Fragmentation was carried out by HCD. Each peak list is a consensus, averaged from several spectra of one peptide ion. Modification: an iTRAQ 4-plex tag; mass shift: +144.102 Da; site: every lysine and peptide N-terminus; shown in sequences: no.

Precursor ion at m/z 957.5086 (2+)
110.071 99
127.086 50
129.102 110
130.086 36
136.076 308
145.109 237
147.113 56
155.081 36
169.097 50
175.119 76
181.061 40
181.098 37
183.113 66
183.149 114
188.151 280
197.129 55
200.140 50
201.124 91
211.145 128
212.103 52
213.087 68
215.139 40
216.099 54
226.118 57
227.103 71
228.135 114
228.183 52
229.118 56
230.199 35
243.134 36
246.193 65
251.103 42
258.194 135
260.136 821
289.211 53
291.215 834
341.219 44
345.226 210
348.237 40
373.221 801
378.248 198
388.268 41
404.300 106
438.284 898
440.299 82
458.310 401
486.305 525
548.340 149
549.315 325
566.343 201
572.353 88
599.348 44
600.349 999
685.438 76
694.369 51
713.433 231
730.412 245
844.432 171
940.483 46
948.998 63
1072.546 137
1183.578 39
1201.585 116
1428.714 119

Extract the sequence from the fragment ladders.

Precursor neutral mass is 1913.003 Da (m/z 957.5086, charge state 2+).

y series | from C-terminus | start H2O + H+ (19.018):
y1 291.215: +272.197 = K(+144.10)
y2 438.284: +147.069 = F
y3 566.343: +128.059 = Q
y5 844.432: +278.089 = tentatively D + Y, or F + M, or M + M(+15.99), order unknown
y7 1072.546: +228.114 = tentatively D + L/I, or E + V, order unknown
y8 1201.585: +129.039 = E
y10 1428.714: +227.129 = tentatively A + R, or L/I + N, or Q + V, order unknown
Last y ion to whole peptide (MH+): 485.30 = a gap of unknown composition

b-ion ladder, read starting at the N-terminus, from a single proton (1.007):
b1 260.136: +259.129 = D with the terminal +144.10
b2 373.221: +113.085 = L/I
b3 486.305: +113.084 = L/I
b4 600.349: +114.044 = N
b5 713.433: +113.084 = L/I

Together the steps give DLLNLE(228.114 Da)(278.089 Da)QFK, with each open stretch written as its mass. Each L may be isoleucine.

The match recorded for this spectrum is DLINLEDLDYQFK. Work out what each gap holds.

228.114: DL, 228.111 by calculation
278.089: DY, 278.090 by calculation
The whole peptide comes to 1913.003 Da, against 1913.003 measured.

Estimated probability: 99%
Identified fragments: 136.08 is Imm-Y, 145.11 is tag ion, 200.14 is internal IN-CO, 201.12 is internal DL-CO, 215.14 is internal LE-CO, 228.14 is internal IN, 229.12 is internal DL, 243.13 is internal LE, 260.14 is b1, 291.22 is y1, 341.22 is internal LIN, 345.23 is a2, 373.22 is b2, 438.28 is y2, 458.31 is a3, 486.31 is b3, 548.34 is y3-H2O, 549.32 is y3-NH3, 566.34 is y3, 572.35 is a4, 600.35 is b4, 685.44 is a5, 713.43 is b5, 844.43 is y5, 940.48 is b7-NH3, 949.00 is precursor-NH3 2+, 1072.55 is y7, 1183.58 is y8-H2O, 1201.59 is y8, 1428.71 is y10